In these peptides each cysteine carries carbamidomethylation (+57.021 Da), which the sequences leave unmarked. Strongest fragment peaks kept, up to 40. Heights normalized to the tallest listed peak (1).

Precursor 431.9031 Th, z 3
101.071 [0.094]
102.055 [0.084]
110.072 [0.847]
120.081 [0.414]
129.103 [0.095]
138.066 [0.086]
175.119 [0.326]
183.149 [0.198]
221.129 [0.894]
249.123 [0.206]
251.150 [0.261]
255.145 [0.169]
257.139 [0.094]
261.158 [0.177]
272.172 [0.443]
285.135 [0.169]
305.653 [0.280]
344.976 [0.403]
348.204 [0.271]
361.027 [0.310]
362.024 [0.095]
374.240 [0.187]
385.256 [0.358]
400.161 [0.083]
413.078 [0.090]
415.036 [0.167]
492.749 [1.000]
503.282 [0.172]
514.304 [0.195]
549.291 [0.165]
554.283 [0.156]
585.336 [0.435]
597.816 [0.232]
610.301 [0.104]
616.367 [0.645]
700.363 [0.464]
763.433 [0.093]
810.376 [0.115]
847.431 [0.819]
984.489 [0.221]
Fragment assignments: y1 (175.119), y2 (272.172), y3 (385.256), y5 (585.336), y6 (700.363), y7 (847.431), y8 (984.489), y8++ (492.749), y9++ (549.291), y10++ (597.816), y2-NH3 (255.145), internal LH (251.150), internal HF-CO (257.139), internal HF (285.135), internal PLH (348.204), internal HFD (400.161), internal PLHFD (610.301), imm. E (102.055), imm. H (110.072), imm. F (120.081)
Peptide: VPLHFDAELPR (firm)
PTMs: none
Molecular formula: C60H92N16O16
Calculated mass: 1292.6877 Da
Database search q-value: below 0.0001
Protein match: Histidine--tRNA ligase (hisS, Q0RDU0)
Residues the ladder does not order: A7-E8
Apparently also in the isolation window: TFLELGGK [z=2] - b2 (249.123), y3 (261.158), y4 (374.240), y5 (503.282), y6 (616.367), y7 (763.433)

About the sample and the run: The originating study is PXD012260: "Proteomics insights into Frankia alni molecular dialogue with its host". The sample was obtained from Frankia alni ACN14a. Sample conditions: strain: ACN14a. Enzyme: trypsin. The instrument used was Q Exactive.